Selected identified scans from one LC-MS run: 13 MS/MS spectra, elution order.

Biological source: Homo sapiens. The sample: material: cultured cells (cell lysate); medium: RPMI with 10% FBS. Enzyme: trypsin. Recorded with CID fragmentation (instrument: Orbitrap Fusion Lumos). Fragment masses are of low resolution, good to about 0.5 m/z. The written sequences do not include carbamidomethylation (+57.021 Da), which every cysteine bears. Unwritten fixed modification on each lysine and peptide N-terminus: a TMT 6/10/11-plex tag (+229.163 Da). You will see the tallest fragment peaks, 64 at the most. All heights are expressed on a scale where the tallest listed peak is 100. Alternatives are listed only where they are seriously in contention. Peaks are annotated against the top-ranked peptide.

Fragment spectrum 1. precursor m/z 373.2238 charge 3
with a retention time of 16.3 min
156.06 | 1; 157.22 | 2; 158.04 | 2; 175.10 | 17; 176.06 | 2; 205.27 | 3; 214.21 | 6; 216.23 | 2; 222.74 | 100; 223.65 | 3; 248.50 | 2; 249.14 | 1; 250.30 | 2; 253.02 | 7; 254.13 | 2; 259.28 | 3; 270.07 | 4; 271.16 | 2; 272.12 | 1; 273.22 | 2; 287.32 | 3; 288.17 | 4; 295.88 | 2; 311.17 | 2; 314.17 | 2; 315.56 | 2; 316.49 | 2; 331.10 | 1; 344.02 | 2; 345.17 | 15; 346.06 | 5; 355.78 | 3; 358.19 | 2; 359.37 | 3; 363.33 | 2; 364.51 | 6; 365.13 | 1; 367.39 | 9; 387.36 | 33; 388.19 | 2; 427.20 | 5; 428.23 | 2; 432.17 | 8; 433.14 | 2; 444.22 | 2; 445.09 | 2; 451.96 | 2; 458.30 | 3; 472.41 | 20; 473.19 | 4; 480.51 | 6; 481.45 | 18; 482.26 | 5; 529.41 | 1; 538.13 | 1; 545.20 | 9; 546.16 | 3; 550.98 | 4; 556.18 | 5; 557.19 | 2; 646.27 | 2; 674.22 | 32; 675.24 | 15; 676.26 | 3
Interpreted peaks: 175.10 y1 | 444.22 y3 | 222.74 y3++ | 287.32 y4++ | 387.36 y6++ | 345.17 b1 | 432.17 b2 | 545.20 b3 | 674.22 b4 | 472.41 b6++ | 314.17 y2-NH3 | 427.20 y3-NH3 | 367.39 p-H2O+++ | 428.23 y3-NH3 13C | 433.14 b2 13C | 546.16 b3 13C | 675.24 b4 13C
Possible identities:
* DSIELRR 0.99
From protein: E3 ubiquitin-protein ligase HECTD3 (HECTD3, Q5T447)
Protein's organism: Homo sapiens
Order not fixed by the main ion series: L5-R6

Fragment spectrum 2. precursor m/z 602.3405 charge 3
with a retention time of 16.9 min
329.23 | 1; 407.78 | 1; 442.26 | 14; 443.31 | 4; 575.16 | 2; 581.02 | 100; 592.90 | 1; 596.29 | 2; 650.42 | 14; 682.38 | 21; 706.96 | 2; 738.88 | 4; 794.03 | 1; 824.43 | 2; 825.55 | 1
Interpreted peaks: 442.26 y4 | 682.38 b8++
Possible identities:
* VKQASM[Oxidation]EDIPGR 0.90
From protein: Latexin (LXN, Q9BS40)
Protein's organism: Homo sapiens
Order not fixed by the main ion series: V1-D8, I9-R12

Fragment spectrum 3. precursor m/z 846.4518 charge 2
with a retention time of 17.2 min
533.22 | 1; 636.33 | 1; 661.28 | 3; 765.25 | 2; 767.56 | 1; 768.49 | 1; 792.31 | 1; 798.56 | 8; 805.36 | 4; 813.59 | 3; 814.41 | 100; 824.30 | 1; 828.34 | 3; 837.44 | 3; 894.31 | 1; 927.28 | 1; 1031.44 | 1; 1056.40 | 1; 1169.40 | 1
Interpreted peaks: 636.33 y3 | 661.28 b4 | 798.56 b5 | 1056.40 b7 | 837.44 p-H2O++
Possible identities:
* TMAQHEELM[Oxidation]K 0.90
From protein: Nucleoprotein TPR (TPR, P12270)
Protein's organism: Homo sapiens
Order not fixed by the main ion series: T1-Q4, L8-K10

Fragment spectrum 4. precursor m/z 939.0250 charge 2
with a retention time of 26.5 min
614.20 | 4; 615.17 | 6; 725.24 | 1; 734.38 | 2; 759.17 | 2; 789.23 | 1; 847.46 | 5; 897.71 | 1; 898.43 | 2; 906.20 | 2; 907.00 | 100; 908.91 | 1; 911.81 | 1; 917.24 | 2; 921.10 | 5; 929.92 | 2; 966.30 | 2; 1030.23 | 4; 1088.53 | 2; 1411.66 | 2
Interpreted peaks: 1030.23 y10 | 734.38 b2 | 847.46 b3 | 1088.53 b6 | 1411.66 b9 | 929.92 p-H2O++
Possible identities:
* FKIPGSPPESM[Oxidation]GR 0.90
From protein: Rab GDP dissociation inhibitor beta (GDI2, P50395)
Protein's organism: Homo sapiens
Order not fixed by the main ion series: F1-K2, P4-S6, P7-E9, S10-R13

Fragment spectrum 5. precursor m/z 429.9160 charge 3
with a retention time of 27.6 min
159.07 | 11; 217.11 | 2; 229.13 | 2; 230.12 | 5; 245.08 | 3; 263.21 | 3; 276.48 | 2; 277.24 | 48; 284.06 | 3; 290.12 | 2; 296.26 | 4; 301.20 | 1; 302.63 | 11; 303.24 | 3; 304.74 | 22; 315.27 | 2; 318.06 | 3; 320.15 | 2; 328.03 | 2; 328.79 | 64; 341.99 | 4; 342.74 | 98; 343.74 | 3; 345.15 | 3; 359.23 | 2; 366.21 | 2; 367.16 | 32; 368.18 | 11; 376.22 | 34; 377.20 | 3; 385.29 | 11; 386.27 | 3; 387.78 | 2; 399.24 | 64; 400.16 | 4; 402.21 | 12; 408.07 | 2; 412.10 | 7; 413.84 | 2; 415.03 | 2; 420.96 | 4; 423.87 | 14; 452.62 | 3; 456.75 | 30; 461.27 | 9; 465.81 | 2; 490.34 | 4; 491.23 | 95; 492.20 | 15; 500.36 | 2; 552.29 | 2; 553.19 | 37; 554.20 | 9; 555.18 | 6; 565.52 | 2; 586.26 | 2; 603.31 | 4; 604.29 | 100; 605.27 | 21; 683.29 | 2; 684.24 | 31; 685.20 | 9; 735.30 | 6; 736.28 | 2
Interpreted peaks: 376.22 y1 | 603.31 y3 | 302.63 y3++ | 461.27 y6++ | 367.16 b1 | 456.75 b6++ | 423.87 p-H2O+++ | 368.18 b1 13C | 377.20 y1 13C
Possible identities:
* HSACNLK 0.95
From protein: NACHT, LRR and PYD domains-containing protein 13 (NLRP13, Q86W25)
Protein's organism: Homo sapiens
Order not fixed by the main ion series: S2-C4, N5-L6

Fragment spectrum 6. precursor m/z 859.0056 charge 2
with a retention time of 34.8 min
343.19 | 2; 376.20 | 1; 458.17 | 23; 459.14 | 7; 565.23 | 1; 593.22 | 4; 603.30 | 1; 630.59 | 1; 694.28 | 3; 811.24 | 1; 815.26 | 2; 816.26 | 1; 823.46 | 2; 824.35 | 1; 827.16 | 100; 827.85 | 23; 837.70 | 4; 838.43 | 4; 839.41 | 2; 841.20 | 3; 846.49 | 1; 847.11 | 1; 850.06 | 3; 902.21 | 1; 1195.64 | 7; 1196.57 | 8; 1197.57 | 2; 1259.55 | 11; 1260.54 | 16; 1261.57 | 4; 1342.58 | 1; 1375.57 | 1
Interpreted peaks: 376.20 y1 | 603.30 y3 | 1259.55 y9 | 343.19 b1 | 458.17 b2 | 838.43 b6 | 850.06 p-H2O++ | 459.14 b2 13C | 839.41 b6 13C
Possible identities:
* LDPGLIM[Oxidation]EQVK 0.90
From protein: Mitochondrial import inner membrane translocase subunit Tim13 (TIMM13, Q9Y5L4)
Protein's organism: Homo sapiens
Order not fixed by the main ion series: P3-I6, M7-E8, Q9-V10

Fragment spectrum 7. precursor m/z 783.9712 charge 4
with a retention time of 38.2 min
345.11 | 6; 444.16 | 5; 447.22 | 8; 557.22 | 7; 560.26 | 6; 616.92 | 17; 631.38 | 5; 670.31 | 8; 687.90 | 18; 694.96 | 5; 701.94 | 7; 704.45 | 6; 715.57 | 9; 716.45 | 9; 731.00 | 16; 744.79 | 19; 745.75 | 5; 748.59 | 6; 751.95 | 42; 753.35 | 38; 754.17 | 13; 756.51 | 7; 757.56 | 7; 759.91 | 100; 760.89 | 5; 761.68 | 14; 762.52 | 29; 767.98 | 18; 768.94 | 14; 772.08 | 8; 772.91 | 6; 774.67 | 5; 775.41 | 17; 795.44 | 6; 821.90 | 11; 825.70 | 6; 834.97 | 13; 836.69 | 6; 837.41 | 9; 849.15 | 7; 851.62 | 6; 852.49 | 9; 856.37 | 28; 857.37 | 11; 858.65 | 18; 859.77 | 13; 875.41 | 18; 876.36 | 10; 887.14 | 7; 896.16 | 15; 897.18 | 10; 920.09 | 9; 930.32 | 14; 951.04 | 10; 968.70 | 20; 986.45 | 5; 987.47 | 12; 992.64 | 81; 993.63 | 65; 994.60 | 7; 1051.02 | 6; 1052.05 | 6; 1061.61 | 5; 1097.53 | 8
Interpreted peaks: 447.22 y2 | 560.26 y3 | 631.38 y4 | 875.41 y6 | 616.92 y7++ | 731.00 y9++ | 795.44 y10++ | 759.91 y14+++ | 345.11 b1 | 444.16 b2 | 557.22 b3 | 670.31 b4 | 856.37 b6 | 837.41 b11++ | 951.04 b13++ | 753.35 b14+++ | 834.97 b16+++ | 920.09 b19+++ | 858.65 b17+++ or y6-NH3 | 857.37 b6 13C | 876.36 y6 13C
Possible identities:
* DVIIADCGKIEVEKPFAIAK 0.99
From protein: Peptidyl-prolyl cis-trans isomerase B (PPIB, P23284)
Protein's organism: Homo sapiens
Order not fixed by the main ion series: A5-D6, C7-I10, V12-E13, P15-F16

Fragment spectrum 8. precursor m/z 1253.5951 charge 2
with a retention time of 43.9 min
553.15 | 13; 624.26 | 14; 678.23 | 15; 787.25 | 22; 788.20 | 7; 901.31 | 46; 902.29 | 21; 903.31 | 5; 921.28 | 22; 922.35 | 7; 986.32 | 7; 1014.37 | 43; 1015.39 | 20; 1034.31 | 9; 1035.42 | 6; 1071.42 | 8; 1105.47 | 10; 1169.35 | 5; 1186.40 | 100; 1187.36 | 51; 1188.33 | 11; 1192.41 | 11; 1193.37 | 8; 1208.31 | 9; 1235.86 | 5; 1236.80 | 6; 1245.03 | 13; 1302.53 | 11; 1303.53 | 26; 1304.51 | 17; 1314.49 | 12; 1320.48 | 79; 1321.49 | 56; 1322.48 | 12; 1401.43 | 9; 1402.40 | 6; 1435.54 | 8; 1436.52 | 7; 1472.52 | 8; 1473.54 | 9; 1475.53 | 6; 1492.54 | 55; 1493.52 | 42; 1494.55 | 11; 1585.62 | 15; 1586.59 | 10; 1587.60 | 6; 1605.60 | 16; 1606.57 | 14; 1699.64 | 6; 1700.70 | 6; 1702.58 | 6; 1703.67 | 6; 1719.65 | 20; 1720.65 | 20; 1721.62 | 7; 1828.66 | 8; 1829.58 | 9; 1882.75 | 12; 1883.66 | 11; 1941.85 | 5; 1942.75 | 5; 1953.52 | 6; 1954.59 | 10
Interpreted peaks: 678.23 y5 | 921.28 y7 | 1034.31 y8 | 1105.47 y9 | 1192.41 y10 | 1320.48 y11 | 1435.54 y12 | 1492.54 y13 | 1605.60 y14 | 1719.65 y15 | 1882.75 y16 | 553.15 b2 | 624.26 b3 | 787.25 b4 | 901.31 b5 | 1014.37 b6 | 1071.42 b7 | 1186.40 b8 | 1314.49 b9 | 1401.43 b10 | 1472.52 b11 | 1585.62 b12 | 1699.64 b13 | 1828.66 b14 | 1941.85 b15 | 1302.53 y11-H2O | 1303.53 y11-NH3 | 1475.53 y13-NH3 | 1702.58 y15-NH3 | 1169.35 b8-NH3 | 986.32 a6 | 788.20 b4 13C | 902.29 b5 13C | 922.35 y7 13C | 1015.39 b6 13C | 1035.42 y8 13C | 1187.36 b8 13C | 1193.37 y10 13C | 1304.51 y11-NH3 13C | 1321.49 y11 13C | 1402.40 b10 13C | 1436.52 y12 13C | 1473.54 b11 13C | 1493.52 y13 13C | 1586.59 b12 13C | 1606.57 y14 13C | 1700.70 b13 13C | 1703.67 y15-NH3 13C | 1720.65 y15 13C | 1829.58 b14 13C | 1883.66 y16 13C | 1942.75 b15 13C
Possible identities:
* YCAYNIGDQSAINELMQMR 0.99
From protein: Signal recognition particle subunit SRP68 (SRP68, Q9UHB9)
Protein's organism: Homo sapiens
Order not fixed by the main ion series: Y1-C2, M16-R19

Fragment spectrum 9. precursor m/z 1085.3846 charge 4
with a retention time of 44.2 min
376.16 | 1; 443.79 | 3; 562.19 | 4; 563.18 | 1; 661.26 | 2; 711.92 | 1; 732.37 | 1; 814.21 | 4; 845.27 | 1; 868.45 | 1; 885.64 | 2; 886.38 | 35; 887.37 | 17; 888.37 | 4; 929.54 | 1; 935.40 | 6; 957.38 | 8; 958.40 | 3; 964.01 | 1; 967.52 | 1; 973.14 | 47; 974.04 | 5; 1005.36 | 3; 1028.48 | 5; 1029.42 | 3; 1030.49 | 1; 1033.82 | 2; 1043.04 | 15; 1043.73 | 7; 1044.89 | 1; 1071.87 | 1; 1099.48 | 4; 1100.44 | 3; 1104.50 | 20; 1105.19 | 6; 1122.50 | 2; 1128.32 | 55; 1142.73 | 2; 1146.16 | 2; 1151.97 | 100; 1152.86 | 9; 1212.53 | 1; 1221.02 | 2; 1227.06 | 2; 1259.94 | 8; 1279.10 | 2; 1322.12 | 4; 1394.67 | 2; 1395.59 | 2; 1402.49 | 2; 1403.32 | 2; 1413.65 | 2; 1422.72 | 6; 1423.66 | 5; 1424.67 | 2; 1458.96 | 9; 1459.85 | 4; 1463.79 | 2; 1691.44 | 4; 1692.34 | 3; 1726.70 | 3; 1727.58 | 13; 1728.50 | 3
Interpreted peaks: 376.16 y1 | 562.19 y3 | 661.26 y4 | 886.38 y6 | 443.79 y6++ | 957.38 y7 | 1028.48 y8 | 1099.48 y9 | 1422.72 y12 | 1458.96 b20++ | 973.14 b20+++ | 1043.04 b22+++ | 1104.50 b24+++ | 1691.44 b25++ | 1128.32 b25+++ | 1151.97 b26+++ | 563.18 y3 13C | 887.37 y6 13C | 958.40 y7 13C | 1029.42 y8 13C | 1100.44 y9 13C | 1423.66 y12 13C
Possible identities:
* NSSTIIQNPVETPKKDYSLLPLLAAAPQVGEK 0.99
From protein: Coilin (COIL, P38432)
Protein's organism: Homo sapiens
Order not fixed by the main ion series: N1-L20, P21-L22, P27-Q28, G30-E31

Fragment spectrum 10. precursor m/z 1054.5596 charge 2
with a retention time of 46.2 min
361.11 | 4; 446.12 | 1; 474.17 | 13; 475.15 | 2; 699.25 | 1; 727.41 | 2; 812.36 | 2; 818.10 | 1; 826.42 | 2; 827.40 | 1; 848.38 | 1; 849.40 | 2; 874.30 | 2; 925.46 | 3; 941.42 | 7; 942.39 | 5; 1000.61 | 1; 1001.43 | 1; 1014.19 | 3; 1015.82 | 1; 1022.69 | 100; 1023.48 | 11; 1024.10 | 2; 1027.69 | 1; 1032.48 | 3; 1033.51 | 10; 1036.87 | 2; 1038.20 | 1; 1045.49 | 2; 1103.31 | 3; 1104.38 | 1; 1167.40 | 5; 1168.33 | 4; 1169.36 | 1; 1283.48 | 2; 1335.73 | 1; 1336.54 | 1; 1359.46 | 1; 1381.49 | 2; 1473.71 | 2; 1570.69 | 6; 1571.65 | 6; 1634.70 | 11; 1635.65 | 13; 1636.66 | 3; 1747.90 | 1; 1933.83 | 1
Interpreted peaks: 1167.40 y10 | 1381.49 y12 | 1634.70 y15 | 361.11 b1 | 474.17 b2 | 826.42 b6 | 941.42 b7 | 1045.49 p-H2O++ | 475.15 b2 13C | 827.40 b6 13C | 1168.33 y10 13C | 1635.65 y15 13C
Possible identities:
* MIPGVVDTGLFINM[Oxidation]AER 0.90
From protein: Ribose-5-phosphate isomerase (RPIA, P49247)
Protein's organism: Homo sapiens
Order not fixed by the main ion series: P3-V5, T8-R17

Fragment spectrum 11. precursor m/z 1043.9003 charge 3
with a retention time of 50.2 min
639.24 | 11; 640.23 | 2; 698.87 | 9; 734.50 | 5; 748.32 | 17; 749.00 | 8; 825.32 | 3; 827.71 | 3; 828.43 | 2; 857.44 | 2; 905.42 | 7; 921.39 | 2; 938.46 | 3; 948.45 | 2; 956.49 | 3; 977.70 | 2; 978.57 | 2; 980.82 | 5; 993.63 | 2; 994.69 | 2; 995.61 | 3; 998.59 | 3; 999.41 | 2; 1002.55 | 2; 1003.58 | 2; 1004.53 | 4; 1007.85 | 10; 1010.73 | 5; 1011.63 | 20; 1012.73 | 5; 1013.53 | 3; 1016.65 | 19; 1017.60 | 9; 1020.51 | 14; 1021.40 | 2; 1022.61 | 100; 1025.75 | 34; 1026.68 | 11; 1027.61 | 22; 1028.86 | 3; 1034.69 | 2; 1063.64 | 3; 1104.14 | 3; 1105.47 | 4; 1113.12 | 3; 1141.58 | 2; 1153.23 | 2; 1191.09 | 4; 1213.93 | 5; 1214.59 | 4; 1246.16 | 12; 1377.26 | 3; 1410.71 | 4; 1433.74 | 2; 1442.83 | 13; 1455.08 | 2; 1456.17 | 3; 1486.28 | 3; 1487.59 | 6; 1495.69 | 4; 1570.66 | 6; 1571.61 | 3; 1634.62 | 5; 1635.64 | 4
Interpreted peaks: 905.42 y9 | 1004.53 y10 | 1105.47 y11 | 1634.62 y16 | 1153.23 y20++ | 1246.16 y22++ | 1377.26 y24++ | 639.24 b3 | 825.32 b5 | 938.46 b6 | 698.87 b8++ | 1495.69 b9 | 748.32 b9++ | 956.49 b13++ | 1063.64 b15++ | 1113.12 b16++ | 1141.58 b17++ | 1191.09 b18++ | 1442.83 b23++ | 640.23 b3 13C | 1635.64 y16 13C
Possible identities:
* FFDGELTKVPTM[Oxidation]ALTVGVGTVMDAR 0.99
From protein: Glucosamine-6-phosphate deaminase 1 (GNPDA1, P46926)
Protein's organism: Homo sapiens
Order not fixed by the main ion series: F2-D3, G4-E5, T7-K8, P10-A13, G19-D23, A24-R25

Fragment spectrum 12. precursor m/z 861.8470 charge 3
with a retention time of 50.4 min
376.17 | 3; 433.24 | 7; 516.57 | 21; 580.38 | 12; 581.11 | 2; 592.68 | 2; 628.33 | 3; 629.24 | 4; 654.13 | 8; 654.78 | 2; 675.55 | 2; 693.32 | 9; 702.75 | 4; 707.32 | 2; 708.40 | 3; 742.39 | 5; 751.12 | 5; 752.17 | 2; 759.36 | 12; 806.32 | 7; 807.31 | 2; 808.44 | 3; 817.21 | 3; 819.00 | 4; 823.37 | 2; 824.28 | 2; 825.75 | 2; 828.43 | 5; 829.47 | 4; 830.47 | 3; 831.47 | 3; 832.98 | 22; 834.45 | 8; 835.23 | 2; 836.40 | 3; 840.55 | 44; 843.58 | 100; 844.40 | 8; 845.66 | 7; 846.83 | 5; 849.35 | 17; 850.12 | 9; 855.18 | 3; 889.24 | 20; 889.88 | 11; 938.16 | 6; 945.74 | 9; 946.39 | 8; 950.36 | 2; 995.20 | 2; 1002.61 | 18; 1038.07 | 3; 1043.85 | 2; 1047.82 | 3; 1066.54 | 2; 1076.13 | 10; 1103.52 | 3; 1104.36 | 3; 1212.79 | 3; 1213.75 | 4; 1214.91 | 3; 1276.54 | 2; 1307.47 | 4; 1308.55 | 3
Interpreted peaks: 376.17 y1 | 433.24 y2 | 580.38 y3 | 693.32 y4 | 806.32 y5 | 1066.54 y7 | 516.57 b5++ | 654.13 b7++ | 759.36 b9++ | 832.98 b10++ | 889.24 b11++ | 945.74 b12++ | 1002.61 b13++ | 1076.13 b14++ | 807.31 y5 13C
Possible identities:
* TQKTDQFPLFLIIM[Oxidation]GK 0.99
From protein: FAS-associated factor 1 (FAF1, Q9UNN5)
Protein's organism: Homo sapiens
Order not fixed by the main ion series: T1-D5, Q6-F7, P8-L9

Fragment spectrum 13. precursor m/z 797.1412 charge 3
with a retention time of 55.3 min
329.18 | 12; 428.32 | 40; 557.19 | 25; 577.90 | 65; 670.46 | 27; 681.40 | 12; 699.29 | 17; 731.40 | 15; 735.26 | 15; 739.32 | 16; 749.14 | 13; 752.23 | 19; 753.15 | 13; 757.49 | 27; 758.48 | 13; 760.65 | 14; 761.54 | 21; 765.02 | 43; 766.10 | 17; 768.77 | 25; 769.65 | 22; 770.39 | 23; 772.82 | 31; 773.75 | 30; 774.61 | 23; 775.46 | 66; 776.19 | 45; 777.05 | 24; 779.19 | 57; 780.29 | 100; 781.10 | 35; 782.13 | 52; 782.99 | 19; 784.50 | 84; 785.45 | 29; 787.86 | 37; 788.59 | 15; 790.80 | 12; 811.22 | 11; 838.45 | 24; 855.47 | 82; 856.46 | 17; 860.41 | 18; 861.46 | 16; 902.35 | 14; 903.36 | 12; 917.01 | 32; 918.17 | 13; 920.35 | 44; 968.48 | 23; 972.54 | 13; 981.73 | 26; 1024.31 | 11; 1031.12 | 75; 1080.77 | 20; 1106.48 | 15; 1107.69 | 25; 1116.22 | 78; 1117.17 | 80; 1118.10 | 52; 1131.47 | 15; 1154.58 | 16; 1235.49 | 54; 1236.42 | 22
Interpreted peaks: 855.47 y5 | 968.48 y6 | 1154.58 y7 | 577.90 y7++ | 735.26 y9++ | 860.41 y11++ | 917.01 y12++ | 981.73 y13++ | 1031.12 y14++ | 329.18 b1 | 428.32 b2 | 557.19 b3 | 670.46 b4 | 757.49 b5 | 920.35 b6 | 1106.48 b7 | 1235.49 b8 | 838.45 y5-NH3 | 739.32 b5-H2O | 856.46 y5 13C | 1236.42 b8 13C
Possible identities:
* VVELSYWEWLPLLKR 0.99
From protein: FAST kinase domain-containing protein 5, mitochondrial (FASTKD5, Q7L8L6)
Protein's organism: Homo sapiens
Order not fixed by the main ion series: P11-R15